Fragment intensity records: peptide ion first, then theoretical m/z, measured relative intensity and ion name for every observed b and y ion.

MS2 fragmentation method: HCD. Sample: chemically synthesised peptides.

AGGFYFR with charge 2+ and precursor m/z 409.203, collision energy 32
129.0659 35% "b_2+"
175.1190 33% "y_1+"
186.0873 12% "b_3+"
316.6632 4% "y_4++"
322.1874 33% "y_2+"
333.1557 1% "b_4+"
485.2507 100% "y_3+"
632.3191 24% "y_4+"
689.3406 57% "y_5+"
746.3621 94% "y_6+"

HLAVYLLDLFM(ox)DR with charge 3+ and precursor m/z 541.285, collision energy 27
175.1190 6% "y_1+"
251.1503 7% "b_2+"
290.1459 6% "y_2+"
292.6285 10% "y_4++"
292.6632 3% "b_5++"
322.1874 6% "b_3+"
349.1705 12% "y_5++"
349.2052 9% "b_6++"
405.7473 8% "b_7++"
406.6840 3% "y_6++"
421.2558 23% "b_4+"
437.1813 23% "y_3+"
463.2260 6% "y_7++"
584.2497 65% "y_4+"
584.3191 63% "b_5+"
697.4032 100% "b_6+"
810.4872 9% "b_7+"
812.3607 96% "y_6+"
925.5142 53% "b_8+"
1038.5983 6% "b_9+"

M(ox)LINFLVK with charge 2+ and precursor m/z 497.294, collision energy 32
147.1128 46% "y_1+"
246.1812 36% "y_2+"
261.1267 29% "b_2+"
359.2653 14% "y_3+"
367.2340 2% "y_6++"
374.2108 20% "b_3+"
506.3337 18% "y_4+"
620.3766 60% "y_5+"
635.3221 10% "b_5+"
733.4607 100% "y_6+"
748.4062 2% "b_6+"
846.5447 24% "y_7+"

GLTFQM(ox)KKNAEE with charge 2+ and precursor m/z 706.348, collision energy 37
148.0604 29% "y_1+"
171.1128 100% "b_2+"
272.1605 97% "b_3+"
277.1030 12% "y_2+"
419.2289 8% "b_4+"
497.2371 6% "y_8++"
547.2875 8% "b_5+"
570.7713 19% "y_9++"
590.2780 47% "y_5+"
621.2952 17% "y_10++"
718.3730 47% "y_6+"
865.4084 18% "y_7+"
950.5128 6% "b_8+"
993.4670 12% "y_8+"
1140.5354 12% "y_9+"
1241.5830 5% "y_10+"

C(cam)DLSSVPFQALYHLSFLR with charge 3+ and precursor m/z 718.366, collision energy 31
175.1190 22% "y_1+"
276.0649 77% "b_2+"
389.1489 16% "b_3+"
522.3035 15% "y_4+"
624.3484 7% "y_10++"
635.3875 10% "y_5+"
697.8826 9% "y_11++"
746.4090 100% "y_12++"
772.4464 27% "y_6+"
795.9432 8% "y_13++"
839.4592 8% "y_14++"
882.9752 8% "y_15++"
935.5098 42% "y_7+"
1048.5939 21% "y_8+"
1119.6310 29% "y_9+"
1247.6896 15% "y_10+"
1491.8107 23% "y_12+"

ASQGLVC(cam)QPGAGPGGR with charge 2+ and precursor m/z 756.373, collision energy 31
159.0764 4% "b_2+"
175.1190 7% "y_1+"
232.1404 2% "y_2+"
287.1350 3% "b_3+"
344.1565 17% "b_4+"
386.2146 11% "y_4+"
443.2361 22% "y_5+"
457.2405 15% "b_5+"
514.2732 3% "y_6+"
556.3090 8% "b_6+"
571.2947 8% "y_7+"
668.3475 100% "y_8+"
677.3383 3% "y_14++"
716.3396 4% "b_7+"
720.8542 2% "y_15++"
796.4060 23% "y_9+"
844.3982 4% "b_8+"
956.4366 77% "y_10+"
1055.5051 47% "y_11+"
1069.5095 2% "b_11+"
1168.5891 8% "y_12+"
1225.6106 24% "y_13+"

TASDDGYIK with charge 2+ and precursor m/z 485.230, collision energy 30
147.1128 18% "y_1+"
173.0921 56% "b_2+"
260.1241 2% "b_3+"
260.1969 11% "y_2+"
423.2602 2% "y_3+"
480.2816 13% "y_4+"
595.3086 15% "y_5+"
710.3356 13% "y_6+"
797.3676 100% "y_7+"
868.4047 20% "y_8+"

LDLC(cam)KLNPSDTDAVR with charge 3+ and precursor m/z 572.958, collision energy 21
175.1190 2% "y_1+"
229.1183 52% "b_2+"
274.1874 1% "y_2+"
281.1532 2% "y_5++"
338.6667 1% "y_6++"
342.2024 9% "b_3+"
345.2245 6% "y_3+"
372.2097 1% "b_6++"
429.2311 15% "b_7++"
430.7090 92% "y_8++"
460.2514 9% "y_4+"
477.7575 7% "b_8++"
487.7305 9% "y_9++"
502.2330 4% "b_4+"
521.2735 18% "b_9++"
544.2725 1% "y_10++"
561.2991 29% "y_5+"
578.7870 13% "b_10++"
608.3200 11% "y_11++"
630.3279 3% "b_5+"
676.3260 34% "y_6+"
686.8243 2% "b_12++"
688.3354 45% "y_12++"
722.3428 1% "b_13++"
743.4120 5% "b_6+"
744.8774 100% "y_13++"
763.3581 8% "y_7+"
771.8771 1% "b_14++"
802.3909 48% "y_14++"
857.4550 23% "b_7+"
860.4108 18% "y_8+"
974.4537 2% "y_9+"
1041.5398 1% "b_9+"
1087.5378 1% "y_10+"
1156.5667 1% "b_10+"

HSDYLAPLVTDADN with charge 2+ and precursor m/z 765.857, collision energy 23
133.0608 9% "y_1+"
225.0982 1% "b_2+"
248.0877 17% "y_2+"
319.1248 7% "y_3+"
340.1252 1% "b_3+"
392.6848 3% "b_7++"
434.1518 9% "y_4+"
449.2269 5% "b_8++"
498.7611 17% "b_9++"
503.1885 3% "b_4+"
535.1995 38% "y_5+"
549.2849 5% "b_10++"
606.7984 3% "b_11++"
616.2725 24% "b_5+"
634.2679 9% "y_6+"
642.3170 5% "b_12++"
687.3097 100% "b_6+"
699.8304 1% "b_13++"
747.3519 2% "y_7+"
784.3624 3% "b_7+"
844.4047 66% "y_8+"
897.4465 23% "b_8+"
915.4418 15% "y_9+"
996.5149 64% "b_9+"
1028.5259 1% "y_10+"
1097.5626 13% "b_10+"
1191.5892 1% "y_11+"
1212.5895 10% "b_11+"
1283.6266 17% "b_12+"
1398.6536 10% "b_13+"

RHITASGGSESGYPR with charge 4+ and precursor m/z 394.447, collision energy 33
136.5895 4% "y_2++"
147.5873 5% "b_2++"
175.1190 56% "y_1+"
204.1293 10% "b_3++"
254.6532 21% "b_4++"
272.1717 97% "y_2+"
290.1717 18% "b_5++"
294.1673 44% "b_2+"
333.6877 15% "b_6++"
362.1985 21% "b_7++"
390.7092 28% "b_8++"
407.2514 22% "b_3+"
434.2252 7% "b_9++"
435.2350 37% "y_3+"
492.2565 100% "y_4+"
508.2990 17% "b_4+"
579.2885 87% "y_5+"
666.3682 14% "b_6+"
708.3311 3% "y_6+"
723.3896 8% "b_7+"
780.4111 42% "b_8+"
867.4431 5% "b_9+"

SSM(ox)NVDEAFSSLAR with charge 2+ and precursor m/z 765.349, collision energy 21
175.0713 1% "b_2+"
175.1190 7% "y_1+"
246.1561 11% "y_2+"
322.1067 6% "b_3+"
359.2401 7% "y_3+"
436.1497 14% "b_4+"
446.2722 13% "y_4+"
533.3042 31% "y_5+"
535.2181 50% "b_5+"
650.2450 9% "b_6+"
678.3167 34% "y_12++"
680.3726 31% "y_6+"
721.8326 7% "y_13++"
751.4097 30% "y_7+"
779.2876 8% "b_7+"
850.3247 11% "b_8+"
880.4523 17% "y_8+"
995.4792 100% "y_9+"
997.3931 10% "b_9+"
1084.4252 3% "b_10+"
1094.5476 12% "y_10+"
1171.4572 1% "b_11+"
1208.5906 21% "y_11+"
1284.5413 2% "b_12+"
1355.5784 4% "b_13+"